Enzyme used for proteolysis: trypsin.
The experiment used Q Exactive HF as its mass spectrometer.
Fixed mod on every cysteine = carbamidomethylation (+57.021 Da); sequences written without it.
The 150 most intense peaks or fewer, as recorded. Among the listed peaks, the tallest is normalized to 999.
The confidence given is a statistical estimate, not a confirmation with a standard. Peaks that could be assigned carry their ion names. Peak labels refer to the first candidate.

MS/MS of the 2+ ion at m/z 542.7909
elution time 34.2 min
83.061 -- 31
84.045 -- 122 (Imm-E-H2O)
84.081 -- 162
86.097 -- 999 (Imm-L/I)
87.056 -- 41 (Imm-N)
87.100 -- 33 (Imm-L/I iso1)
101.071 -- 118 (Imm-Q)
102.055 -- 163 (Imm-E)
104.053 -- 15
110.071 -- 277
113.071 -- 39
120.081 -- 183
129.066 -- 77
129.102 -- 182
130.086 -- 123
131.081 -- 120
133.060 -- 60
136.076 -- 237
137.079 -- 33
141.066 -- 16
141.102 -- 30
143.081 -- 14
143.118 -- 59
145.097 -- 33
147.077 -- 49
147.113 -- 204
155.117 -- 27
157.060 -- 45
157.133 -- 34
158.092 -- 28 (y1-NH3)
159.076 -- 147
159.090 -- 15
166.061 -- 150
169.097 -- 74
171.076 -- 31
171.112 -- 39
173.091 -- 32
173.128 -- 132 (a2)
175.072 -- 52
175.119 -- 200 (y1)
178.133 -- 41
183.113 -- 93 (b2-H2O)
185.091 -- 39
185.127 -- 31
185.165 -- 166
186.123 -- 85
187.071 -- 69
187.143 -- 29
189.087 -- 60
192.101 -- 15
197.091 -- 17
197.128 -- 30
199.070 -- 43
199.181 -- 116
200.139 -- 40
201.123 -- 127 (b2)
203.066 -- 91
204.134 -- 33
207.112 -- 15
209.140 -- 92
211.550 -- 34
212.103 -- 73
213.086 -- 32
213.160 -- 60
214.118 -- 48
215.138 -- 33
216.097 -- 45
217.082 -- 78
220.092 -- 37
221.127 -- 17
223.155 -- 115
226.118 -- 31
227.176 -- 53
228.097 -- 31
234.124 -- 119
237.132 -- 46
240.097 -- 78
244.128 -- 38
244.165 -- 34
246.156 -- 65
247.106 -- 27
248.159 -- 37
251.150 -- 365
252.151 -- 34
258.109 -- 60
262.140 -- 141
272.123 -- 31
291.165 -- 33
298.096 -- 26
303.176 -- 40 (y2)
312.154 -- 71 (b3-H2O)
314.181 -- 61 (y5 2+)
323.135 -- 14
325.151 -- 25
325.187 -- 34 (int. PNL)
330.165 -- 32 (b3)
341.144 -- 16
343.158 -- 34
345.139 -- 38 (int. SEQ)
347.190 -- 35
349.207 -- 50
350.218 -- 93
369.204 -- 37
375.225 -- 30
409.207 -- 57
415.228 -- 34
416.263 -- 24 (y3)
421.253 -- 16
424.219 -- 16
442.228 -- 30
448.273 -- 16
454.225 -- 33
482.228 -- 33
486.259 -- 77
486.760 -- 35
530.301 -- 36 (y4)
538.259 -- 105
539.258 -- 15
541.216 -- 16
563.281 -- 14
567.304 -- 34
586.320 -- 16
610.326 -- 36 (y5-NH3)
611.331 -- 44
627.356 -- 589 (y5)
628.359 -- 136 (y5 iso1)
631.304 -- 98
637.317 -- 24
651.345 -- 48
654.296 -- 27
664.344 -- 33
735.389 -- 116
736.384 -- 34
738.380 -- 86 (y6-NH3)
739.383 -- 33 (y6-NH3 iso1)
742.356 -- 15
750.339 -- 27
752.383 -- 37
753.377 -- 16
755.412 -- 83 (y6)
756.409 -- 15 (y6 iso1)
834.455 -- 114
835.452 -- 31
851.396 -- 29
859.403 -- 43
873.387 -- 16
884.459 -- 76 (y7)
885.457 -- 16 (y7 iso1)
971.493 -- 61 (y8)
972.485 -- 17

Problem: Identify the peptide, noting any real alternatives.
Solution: LSEQPNLQR - firm